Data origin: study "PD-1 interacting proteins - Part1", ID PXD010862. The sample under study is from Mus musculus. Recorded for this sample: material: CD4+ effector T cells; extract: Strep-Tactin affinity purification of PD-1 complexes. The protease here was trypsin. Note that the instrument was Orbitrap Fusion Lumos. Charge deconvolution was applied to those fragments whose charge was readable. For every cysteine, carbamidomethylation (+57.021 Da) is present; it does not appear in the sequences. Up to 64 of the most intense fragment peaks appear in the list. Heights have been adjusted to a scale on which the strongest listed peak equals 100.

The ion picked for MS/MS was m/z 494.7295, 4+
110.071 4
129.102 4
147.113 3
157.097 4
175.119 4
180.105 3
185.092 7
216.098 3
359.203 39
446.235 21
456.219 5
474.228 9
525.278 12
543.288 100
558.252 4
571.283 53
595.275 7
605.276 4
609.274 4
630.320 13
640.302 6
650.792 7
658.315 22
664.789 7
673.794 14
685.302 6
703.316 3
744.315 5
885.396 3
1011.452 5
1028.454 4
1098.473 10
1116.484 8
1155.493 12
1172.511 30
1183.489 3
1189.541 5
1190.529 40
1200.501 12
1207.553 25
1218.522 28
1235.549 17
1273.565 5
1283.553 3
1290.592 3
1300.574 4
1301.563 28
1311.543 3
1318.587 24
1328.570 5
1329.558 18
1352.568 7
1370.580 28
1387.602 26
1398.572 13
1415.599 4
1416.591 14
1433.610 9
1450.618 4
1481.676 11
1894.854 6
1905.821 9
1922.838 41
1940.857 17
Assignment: QSLGHGQHGSGSGQS[Formyl]PSPSR (less likely); QSLGHGQHGSGSGQSPS[Formyl]PSR (less likely); QSLGHGQHGSGS[Formyl]GQSPSPSR (less likely)
The fragments leave the site open.
Measured neutral mass: 1974.889 Da
Peak identities (best match): y1 175.12; y3 359.20; y3++ 180.11; y4 446.24; y5 543.29; y6 658.32; b2 216.10; b13 1190.53; b14 1318.59; b15 1433.61; y5-H2O 525.28; y6-H2O 640.30; b9-NH3 885.40; b12-NH3 1116.48; b12-H2O++ 558.25; b13-H2O 1172.51; b14-H2O 1300.57; b14-NH3 1301.56; b14-H2O++ 650.79; b15-H2O 1415.60; b15-NH3 1416.59; a14 1290.59; internal PS-CO 157.10; internal PS 185.09; H immonium 110.07